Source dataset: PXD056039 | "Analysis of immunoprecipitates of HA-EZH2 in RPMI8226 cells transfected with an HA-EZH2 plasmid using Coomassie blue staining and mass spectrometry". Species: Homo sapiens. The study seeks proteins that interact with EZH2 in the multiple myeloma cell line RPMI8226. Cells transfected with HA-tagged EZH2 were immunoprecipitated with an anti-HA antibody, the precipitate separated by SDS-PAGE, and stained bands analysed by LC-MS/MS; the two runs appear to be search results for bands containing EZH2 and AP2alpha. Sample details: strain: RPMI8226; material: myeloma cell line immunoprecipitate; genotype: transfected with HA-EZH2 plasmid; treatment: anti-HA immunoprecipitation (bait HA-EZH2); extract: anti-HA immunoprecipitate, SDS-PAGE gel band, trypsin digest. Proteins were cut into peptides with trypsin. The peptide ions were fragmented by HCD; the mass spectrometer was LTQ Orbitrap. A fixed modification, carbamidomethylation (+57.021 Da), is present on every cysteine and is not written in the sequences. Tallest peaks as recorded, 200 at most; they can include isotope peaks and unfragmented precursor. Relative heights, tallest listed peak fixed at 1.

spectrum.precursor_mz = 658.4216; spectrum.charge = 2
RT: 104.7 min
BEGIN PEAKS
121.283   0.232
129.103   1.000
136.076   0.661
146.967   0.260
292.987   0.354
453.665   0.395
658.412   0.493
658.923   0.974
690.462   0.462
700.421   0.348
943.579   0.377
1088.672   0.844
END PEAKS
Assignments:
| m/z | ion |
|---|---|
| 690.462 | y_6+ |
| 1088.672 | y_10+ |
| 943.579 | b_9+ |
| 129.103 | y_1-H2O+ |
Candidates, best first:
  KVADLVGFLLLK, probability 90%
Modifications: none
Theoretical neutral mass: 1314.8275 Da
Precursor error: +0.9 ppm
Bonds covered: 3 of 11
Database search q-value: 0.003
Protein match: Melanoma-associated antigen 1 (MAGEA1, P43355)
Observed mass: 1314.829 Da